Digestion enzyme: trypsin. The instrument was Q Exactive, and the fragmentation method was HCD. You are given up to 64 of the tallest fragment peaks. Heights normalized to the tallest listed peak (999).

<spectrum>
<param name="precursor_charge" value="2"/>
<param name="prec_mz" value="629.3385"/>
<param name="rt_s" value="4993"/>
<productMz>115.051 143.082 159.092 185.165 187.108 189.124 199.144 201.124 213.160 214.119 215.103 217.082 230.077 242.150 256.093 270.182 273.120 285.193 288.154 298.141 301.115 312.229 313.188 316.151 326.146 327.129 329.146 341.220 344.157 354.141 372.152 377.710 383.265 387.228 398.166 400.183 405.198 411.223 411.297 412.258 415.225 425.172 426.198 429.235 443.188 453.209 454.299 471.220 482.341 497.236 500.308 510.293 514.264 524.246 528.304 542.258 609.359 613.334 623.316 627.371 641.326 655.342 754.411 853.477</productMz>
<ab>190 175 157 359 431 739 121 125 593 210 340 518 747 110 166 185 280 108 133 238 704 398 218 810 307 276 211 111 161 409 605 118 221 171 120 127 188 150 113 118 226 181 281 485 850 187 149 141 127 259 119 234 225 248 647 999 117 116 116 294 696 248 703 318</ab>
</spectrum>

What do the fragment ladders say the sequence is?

The precursor is at m/z 629.3385, its charge is 2+, and its neutral mass is 1256.662 Da.

With a proton (1.007) as the starting point, the b ladder from the N-terminus reads:
b? 115.051: +114.044 = a mass that would fit N, or G + G
b? 230.077: +115.026 = D
b? 301.115: +71.038 = A
b? 372.152: +71.037 = A
b? 443.188: +71.036 = A
b? 542.258: +99.070 = V
b? 641.326: +99.068 = V
b? 754.411: +113.085 = L/I
b? 853.477: +99.066 = V
From the last b ion to the whole peptide (MH+, less water): 386.18 = a gap (residues unknown)

Putting the steps together: <gap 114.044>DAAAVVLV<gap 386.18>. This is not a full sequence. L stands for leucine or isoleucine, which have the same mass.

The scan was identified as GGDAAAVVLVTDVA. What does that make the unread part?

Gap 114.044 -> GG (114.043)
Gap 386.18 -> TDVA (386.180)
Total: 1256.661 Da calculated, 1256.662 Da from the precursor.

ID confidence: firm, 99%
Interpreted peaks: b2 at 115.051, y2 at 189.124, internal-AAA at 214.119, b3 at 230.077, internal-AAV at 242.150, internal-AVV at 270.182, a4 at 273.120, internal-VTD-H2O at 298.141, b4 at 301.115, internal-VVL at 312.229, internal-AAAV at 313.188, internal-VTD at 316.151, internal-DAAA at 329.146, internal-AAVV at 341.220, a5 at 344.157, b5-H2O at 354.141, b5 at 372.152, internal-AVVL at 383.265, y4 at 405.198, internal-VVLV at 411.297, internal-LVTD at 429.235, b6 at 443.188, a7 at 514.264, b7-H2O at 524.246, b7 at 542.258, a8 at 613.334, b8-H2O at 623.316, b8 at 641.326, b9 at 754.411, b10 at 853.477